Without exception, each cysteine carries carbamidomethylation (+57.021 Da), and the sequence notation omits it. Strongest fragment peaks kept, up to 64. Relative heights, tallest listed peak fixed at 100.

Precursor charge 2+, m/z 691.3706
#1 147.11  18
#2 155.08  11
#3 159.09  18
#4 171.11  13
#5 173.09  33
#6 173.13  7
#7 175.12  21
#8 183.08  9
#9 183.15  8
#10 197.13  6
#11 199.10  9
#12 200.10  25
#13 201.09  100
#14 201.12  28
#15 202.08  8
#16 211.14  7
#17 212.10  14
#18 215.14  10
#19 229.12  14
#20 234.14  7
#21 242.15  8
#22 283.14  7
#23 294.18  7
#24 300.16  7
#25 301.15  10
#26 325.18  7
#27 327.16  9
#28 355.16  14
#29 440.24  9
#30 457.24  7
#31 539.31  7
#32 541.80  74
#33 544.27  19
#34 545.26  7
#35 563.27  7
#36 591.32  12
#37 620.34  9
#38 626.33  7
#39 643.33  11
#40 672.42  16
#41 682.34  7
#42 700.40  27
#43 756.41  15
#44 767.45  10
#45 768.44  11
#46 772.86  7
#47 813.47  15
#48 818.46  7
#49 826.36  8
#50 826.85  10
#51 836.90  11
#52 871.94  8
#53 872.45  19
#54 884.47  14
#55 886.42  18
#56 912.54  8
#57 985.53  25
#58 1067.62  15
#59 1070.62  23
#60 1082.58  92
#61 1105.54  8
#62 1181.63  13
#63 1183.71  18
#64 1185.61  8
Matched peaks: 147.11 (y1 +K); 294.18 (y2 +F); 457.24 (y3 +Y); 544.27 (y4 +S); 643.33 (y5 +V); 756.41 (y6 +L); 884.47 (y7 +Q); 985.53 (y8 +T); 1082.58 (y9 +P); 541.80 (y9^2); 1181.63 (y10 +V); 591.32 (y10^2); 201.09 (b2 +AE); 300.16 (b3 +V); 183.08 (b2-H2O); 173.09 (a2); 171.11 (internal-PT-CO); 197.13 (internal-VP); 199.10 (internal-PT); 201.12 (internal-EV-CO); 229.12 (internal-EV); 242.15 (internal-QL); 327.16 (internal-PTQ); 440.24 (internal-PTQL); 539.31 (internal-PTQLV)
Ranking:
  AEVPTQLVSYFK 99%
Calculated mass: 1380.7289 Da
Mass error: -1.6 ppm
Intensity explained: 55%
Protein: Copine-1 (LOC100756430, A0A9J7H1G1)
Precursor neutral mass: 1380.727 Da
Cleavage: one end was not made by the enzyme

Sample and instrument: The sample originates from Cricetulus griseus. Experimental condition: strain: CHO-K1 (monoclonal antibody producing); material: cells; medium: SFM-II; treatment: temperature shift to 31 °C. The proteins were cleaved with trypsin. Instrument: Orbitrap Eclipse (fragmentation by HCD).